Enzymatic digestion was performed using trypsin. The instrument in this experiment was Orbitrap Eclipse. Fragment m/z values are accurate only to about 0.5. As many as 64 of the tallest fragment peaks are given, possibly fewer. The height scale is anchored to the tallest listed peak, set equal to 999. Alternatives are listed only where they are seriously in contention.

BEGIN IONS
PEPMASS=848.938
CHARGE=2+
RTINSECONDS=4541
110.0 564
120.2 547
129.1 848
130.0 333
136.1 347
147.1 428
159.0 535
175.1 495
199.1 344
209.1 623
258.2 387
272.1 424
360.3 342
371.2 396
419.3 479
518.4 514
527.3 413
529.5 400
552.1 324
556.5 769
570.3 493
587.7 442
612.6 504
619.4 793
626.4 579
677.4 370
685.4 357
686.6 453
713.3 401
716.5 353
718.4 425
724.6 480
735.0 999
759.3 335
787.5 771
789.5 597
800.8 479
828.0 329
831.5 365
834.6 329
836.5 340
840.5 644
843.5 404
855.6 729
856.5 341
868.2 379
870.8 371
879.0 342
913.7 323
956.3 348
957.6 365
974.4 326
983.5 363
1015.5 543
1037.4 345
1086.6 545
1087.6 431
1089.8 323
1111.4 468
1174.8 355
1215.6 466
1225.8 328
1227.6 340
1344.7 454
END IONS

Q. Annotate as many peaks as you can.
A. {"147.1": "y1 +K", "360.3": "y3 +NV", "843.5": "y7", "1087.6": "y9 +ML", "1174.8": "y10 +S", "209.1": "b2 +HA", "1111.4": "b10", "129.1": "y1-H2O"}

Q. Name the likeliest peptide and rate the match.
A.
1) HAENASMLQELLNVK (confidence 99%)

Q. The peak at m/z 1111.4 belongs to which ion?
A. Ion b10 is the peak at m/z 1111.4: the first 10 residues (HAENASMLQE), charge 1+.

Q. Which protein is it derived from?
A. Uncharacterized protein (TGME49_274120, S8GJQ7), residues 101 to 115.